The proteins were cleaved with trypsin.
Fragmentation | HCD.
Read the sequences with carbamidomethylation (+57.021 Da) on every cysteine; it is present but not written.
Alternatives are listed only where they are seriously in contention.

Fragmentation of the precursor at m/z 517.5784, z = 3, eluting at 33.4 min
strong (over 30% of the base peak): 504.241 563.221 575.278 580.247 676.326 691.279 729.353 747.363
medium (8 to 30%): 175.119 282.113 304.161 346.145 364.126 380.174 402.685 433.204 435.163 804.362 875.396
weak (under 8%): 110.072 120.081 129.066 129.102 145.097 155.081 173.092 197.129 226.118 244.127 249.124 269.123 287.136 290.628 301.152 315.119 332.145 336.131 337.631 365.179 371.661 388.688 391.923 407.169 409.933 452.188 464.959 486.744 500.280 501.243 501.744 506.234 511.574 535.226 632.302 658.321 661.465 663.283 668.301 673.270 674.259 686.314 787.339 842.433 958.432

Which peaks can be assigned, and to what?
- imm H, 110.072
- int. AT-CO, 145.097
- int. AT-H2O, 155.081
- int. AT, 173.092
- y1, 175.119
- int. ATA-H2O, 226.118
- int. ATA, 244.127
- b5²⁺, 282.113
- y2-NH3, 287.136
- y2, 304.161
- a3, 336.131
- b6-NH3²⁺, 337.631
- b6²⁺, 346.145
- b3, 364.126
- y7-H2O²⁺, 365.179
- b7²⁺, 402.685
- a4, 407.169
- y3, 433.204
- b4, 435.163
- int. DHAQ, 452.188
- y4, 504.241
- prec-H2O³⁺, 511.574
- a5, 535.226
- b5, 563.221
- y5, 575.278
- y6-H2O, 658.321
- a6, 663.283
- b6-H2O, 673.270
- b6-NH3, 674.259
- y6, 676.326
- b6, 691.279
- y7-H2O, 729.353
- y7, 747.363
- b7-NH3, 787.339
- b7, 804.362
- y8-H2O, 842.433
- b8, 875.396
- b9-H2O, 958.432

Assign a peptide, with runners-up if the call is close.
(pyro)-QDHAQQLATAAEER
Confidence: almost certain

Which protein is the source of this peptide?
Nuclear mitotic apparatus protein 1 (NUMA1, Q14980), residues 579 to 592.

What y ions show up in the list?
y1, y2, y3, y4, y5, y6 and y7.

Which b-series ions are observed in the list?
b3, b4, b5, b6, b7 and b8.